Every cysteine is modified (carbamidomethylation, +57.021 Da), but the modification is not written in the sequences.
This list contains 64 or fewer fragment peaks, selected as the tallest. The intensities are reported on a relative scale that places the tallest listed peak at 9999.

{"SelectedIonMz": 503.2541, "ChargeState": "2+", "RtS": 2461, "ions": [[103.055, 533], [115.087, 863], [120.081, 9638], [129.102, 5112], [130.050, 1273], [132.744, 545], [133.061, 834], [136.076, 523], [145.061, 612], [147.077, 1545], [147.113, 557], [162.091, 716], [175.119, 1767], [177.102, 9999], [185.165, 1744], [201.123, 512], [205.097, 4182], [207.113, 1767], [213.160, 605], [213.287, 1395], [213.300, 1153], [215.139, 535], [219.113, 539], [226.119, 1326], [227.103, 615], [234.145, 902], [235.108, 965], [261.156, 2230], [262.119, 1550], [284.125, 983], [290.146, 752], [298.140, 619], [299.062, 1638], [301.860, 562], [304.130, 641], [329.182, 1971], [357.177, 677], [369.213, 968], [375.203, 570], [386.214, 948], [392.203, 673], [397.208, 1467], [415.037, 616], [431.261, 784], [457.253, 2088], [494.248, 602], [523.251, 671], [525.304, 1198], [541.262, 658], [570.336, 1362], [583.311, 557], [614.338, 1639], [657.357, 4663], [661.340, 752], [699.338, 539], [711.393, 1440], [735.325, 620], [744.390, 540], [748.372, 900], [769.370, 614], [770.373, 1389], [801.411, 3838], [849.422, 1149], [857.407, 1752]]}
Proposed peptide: GFGSPEGLKN
Match probability: 0.99
Other candidates: none
Modified residues: none; Elemental formula: C44H68N12O15; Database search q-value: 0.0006; Protein: UPF0577 protein KIAA1324-like (AWC38_SpisGene5271, A0A2B4SJ47); Residues: 470-479; Neutral mass: 1004.494 Da; Order not shown by the fragments: G1-F2, P5-E6, G7-L8
Fragment ions: [(177.10, "a2"), (120.08, "F immonium"), (657.36, "y6"), (205.10, "b2"), (801.41, "y8"), (261.16, "y2"), (329.18, "y6++"), (262.12, "b3"), (397.21, "int(PEGL)"), (525.30, "int(PEGLK)"), (284.13, "int(PEG)"), (133.06, "y1"), (431.26, "y4"), (392.20, "y8-H2O++"), (227.10, "int(PE)"), (145.06, "int(GS)"), (494.25, "prec-H2O++"), (744.39, "y7")]

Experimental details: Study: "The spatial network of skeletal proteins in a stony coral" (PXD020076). The sample was taken from Stylophora pistillata. Conditions of this sample: material: skeleton (cleaned skeletal powder); treatment: BS3 cross-linking; extract: EDTA-soluble skeletal organic matrix. Peptides were produced with trypsin as the protease. Measurements were performed with Q Exactive HF as the instrument.